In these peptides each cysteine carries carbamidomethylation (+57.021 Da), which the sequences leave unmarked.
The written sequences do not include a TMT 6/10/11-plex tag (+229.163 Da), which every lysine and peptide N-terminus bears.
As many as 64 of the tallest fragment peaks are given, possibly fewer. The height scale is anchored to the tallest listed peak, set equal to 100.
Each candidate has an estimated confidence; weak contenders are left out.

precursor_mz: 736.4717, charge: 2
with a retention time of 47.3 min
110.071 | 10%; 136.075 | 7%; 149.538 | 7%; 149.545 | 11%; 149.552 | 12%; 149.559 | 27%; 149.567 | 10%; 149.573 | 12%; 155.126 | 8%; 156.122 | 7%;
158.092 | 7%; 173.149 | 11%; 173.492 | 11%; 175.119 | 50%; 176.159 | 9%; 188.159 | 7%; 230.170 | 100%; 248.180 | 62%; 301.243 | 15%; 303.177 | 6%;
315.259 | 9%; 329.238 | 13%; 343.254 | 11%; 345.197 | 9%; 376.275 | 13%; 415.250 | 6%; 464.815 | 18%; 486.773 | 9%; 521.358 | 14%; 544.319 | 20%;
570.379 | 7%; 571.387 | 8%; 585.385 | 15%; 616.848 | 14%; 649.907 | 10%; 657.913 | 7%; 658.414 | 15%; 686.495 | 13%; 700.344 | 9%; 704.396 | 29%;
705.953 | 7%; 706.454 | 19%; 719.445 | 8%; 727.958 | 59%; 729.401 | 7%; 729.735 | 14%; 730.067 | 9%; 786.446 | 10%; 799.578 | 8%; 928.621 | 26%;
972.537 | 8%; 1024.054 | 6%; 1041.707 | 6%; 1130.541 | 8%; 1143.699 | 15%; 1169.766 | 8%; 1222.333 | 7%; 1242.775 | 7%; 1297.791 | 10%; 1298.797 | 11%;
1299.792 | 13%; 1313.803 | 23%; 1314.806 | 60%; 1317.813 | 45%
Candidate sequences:
* VKLEIQQR	almost certain
PTMs: only the fixed ones
Theoretical neutral mass: 1470.9288 Da
Error: +0.0 ppm
Bonds covered: 7 of 7
Residues the ladder does not order: none
Peak annotations: 230.170 tag ion; 727.958 p-NH3++; 175.119 y1; 928.621 b4; 544.319 y4; 464.815 b4++; 585.385 b6++; 301.243 a1; 1143.699 y7; 521.358 b5++; 329.238 b1; 686.495 b2; 786.446 y6; 1169.766 b6; 799.578 b3; 158.092 y1-NH3; 303.177 y2; 1041.707 b5

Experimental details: The sample was obtained from Sus scrofa domesticus. Proteins were proteolysed with trypsin. Mass spectrometer Orbitrap Fusion, fragmentation HCD.